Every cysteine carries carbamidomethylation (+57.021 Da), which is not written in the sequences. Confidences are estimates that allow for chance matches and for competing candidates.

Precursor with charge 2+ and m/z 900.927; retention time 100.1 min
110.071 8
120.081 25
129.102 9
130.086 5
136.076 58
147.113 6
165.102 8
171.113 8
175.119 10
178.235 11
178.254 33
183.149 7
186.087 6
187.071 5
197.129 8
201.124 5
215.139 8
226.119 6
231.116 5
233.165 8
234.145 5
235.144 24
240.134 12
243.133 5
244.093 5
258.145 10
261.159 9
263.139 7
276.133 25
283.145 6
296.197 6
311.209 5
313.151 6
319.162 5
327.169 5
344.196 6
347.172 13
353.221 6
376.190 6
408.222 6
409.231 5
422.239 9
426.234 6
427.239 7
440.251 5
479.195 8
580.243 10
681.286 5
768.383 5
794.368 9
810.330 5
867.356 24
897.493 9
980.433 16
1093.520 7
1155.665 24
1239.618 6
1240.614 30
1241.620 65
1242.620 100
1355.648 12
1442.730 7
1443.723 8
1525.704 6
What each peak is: 147.113 -> y1, 319.162 -> y3, 479.195 -> y4, 580.243 -> y5, 681.286 -> y6, 810.330 -> y7, 867.356 -> y8, 980.433 -> y9, 1093.520 -> y10, 1525.704 -> y14, 276.133 -> b2, 347.172 -> b3, 129.102 -> y1-H2O, 130.086 -> y1-NH3, 376.190 -> internal DFL, 120.081 -> immonium F
Peptide candidates:
  FQAVDFLIGETTCDGK - 99%
Monoisotopic mass: 1799.8400 Da; Share of listed intensity explained: 22%; Backbone bonds with an ion: 11 of 15; Cleavage: one end was not made by the enzyme

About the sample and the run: This sample is of Moorella thermoacetica ATCC 39073 origin. Peptides were generated by digestion with trypsin. Run on Orbitrap Fusion Lumos, fragmented with HCD.